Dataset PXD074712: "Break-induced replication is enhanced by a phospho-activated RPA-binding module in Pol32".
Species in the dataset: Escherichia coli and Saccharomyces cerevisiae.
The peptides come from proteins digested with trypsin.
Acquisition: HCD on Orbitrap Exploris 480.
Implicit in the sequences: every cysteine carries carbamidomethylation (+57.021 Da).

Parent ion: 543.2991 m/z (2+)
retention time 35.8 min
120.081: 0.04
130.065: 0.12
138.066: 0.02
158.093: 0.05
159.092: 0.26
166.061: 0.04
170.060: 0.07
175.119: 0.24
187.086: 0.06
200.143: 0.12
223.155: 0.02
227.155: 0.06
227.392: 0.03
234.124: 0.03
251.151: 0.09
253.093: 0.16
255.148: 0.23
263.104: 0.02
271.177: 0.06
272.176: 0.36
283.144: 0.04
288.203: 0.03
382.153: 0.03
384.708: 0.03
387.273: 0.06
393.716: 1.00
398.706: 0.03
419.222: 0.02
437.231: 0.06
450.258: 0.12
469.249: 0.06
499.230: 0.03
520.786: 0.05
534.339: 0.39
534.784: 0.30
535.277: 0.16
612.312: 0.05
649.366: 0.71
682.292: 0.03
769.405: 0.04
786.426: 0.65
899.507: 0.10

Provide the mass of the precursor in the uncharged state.
1084.584 Da, where the mass equals 2 times (m/z − 1.00728).

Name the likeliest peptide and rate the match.
WLHDFVLR (confident, 99%)

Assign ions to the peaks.
120.081 = immonium F, 158.093 = y1-NH3+, 159.092 = immonium W, 175.119 = y1+, 223.155 = internal-LH-CO, 251.151 = internal-LH, 253.093 = internal-HD, 263.104 = internal-DF, 271.177 = y2-NH3+, 272.176 = a2+, 288.203 = y2+, 384.708 = y6-H2O++, 387.273 = y3+, 393.716 = y6++, 419.222 = b3-H2O+, 437.231 = b3+, 450.258 = y7++, 499.230 = internal-HDFV, 534.339 = y4+, 534.784 = precursor-NH3++, 649.366 = y5+, 769.405 = y6-NH3+, 786.426 = y6+, 899.507 = y7+

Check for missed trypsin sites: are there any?
No.

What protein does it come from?
UDP-N-acetylmuramate--L-alanyl-gamma-D-glutamyl-meso-2,6-diaminoheptandioate ligase (mpl, P37773, Escherichia coli), residues 94 to 101.

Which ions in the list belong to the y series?
y1, y2, y3, y4, y5, y6 and y7.